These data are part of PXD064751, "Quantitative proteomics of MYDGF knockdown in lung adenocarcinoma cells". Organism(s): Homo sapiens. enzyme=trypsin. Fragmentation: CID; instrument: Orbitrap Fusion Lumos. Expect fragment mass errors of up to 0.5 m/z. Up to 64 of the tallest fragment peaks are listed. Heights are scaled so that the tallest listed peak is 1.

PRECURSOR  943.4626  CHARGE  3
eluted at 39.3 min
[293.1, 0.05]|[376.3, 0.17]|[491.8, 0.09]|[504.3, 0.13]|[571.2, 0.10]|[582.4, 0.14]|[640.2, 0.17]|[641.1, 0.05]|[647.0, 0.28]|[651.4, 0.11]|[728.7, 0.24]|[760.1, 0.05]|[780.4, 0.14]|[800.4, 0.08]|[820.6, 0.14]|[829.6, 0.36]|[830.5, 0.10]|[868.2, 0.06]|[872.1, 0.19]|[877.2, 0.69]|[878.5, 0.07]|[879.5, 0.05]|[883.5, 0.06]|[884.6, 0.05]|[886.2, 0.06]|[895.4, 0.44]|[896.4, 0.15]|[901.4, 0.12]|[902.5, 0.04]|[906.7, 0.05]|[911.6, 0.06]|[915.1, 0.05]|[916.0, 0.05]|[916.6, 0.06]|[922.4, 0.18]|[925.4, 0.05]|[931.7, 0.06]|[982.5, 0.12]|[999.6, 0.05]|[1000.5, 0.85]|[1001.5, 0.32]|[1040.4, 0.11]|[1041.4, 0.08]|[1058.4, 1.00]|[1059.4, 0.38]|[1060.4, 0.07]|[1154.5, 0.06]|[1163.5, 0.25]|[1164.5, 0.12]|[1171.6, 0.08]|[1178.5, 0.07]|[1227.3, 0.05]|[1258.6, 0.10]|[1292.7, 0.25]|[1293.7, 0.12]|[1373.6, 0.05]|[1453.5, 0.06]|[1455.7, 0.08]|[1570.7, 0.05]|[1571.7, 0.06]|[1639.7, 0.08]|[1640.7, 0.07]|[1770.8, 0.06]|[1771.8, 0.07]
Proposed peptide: [TMT6plex]-ALAEDATVYEYDSIYDEM[Oxidation]QK[TMT6plex]
Match confidence: very strong, 99%
Other candidates: none close
Modifications: a TMT 6/10/11-plex tag on the N-terminus, oxidation on M18 and a TMT 6/10/11-plex tag on K20 | Formula: C119[13C]8H192N24[15N]2O44S | Monoisotopic mass: 2827.3516 Da | Share of listed intensity explained: 78% | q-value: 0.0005 | Taxon: Homo sapiens
Fragment matches: {"y1": 376.3, "y2": 504.3, "b9++": 582.4, "b10++": 647.0, "y3": 651.4, "b11++": 728.7, "y10-H2O++": 760.1, "y4": 780.4, "b6": 800.4, "b13-H2O++": 820.6, "b13++": 829.6, "b14-H2O++": 877.2, "b7-H2O": 883.5, "b14++": 886.2, "y5": 895.4, "y5 isotope": 896.4, "b7": 901.4, "b7 isotope": 902.5, "y12++": 915.1, "b8-H2O": 982.5, "b8": 1000.5, "b8 isotope": 1001.5, "y6-H2O": 1040.4, "y6-H2O isotope": 1041.4, "y6": 1058.4, "y6 isotope": 1059.4, "y7": 1171.6, "b19++": 1227.3, "y8": 1258.6, "b10": 1292.7, "b10 isotope": 1293.7, "y9": 1373.6, "b11": 1455.7, "b12": 1570.7, "b12 isotope": 1571.7, "b13-H2O": 1639.7, "b13-H2O isotope": 1640.7, "b14": 1770.8, "b14 isotope": 1771.8}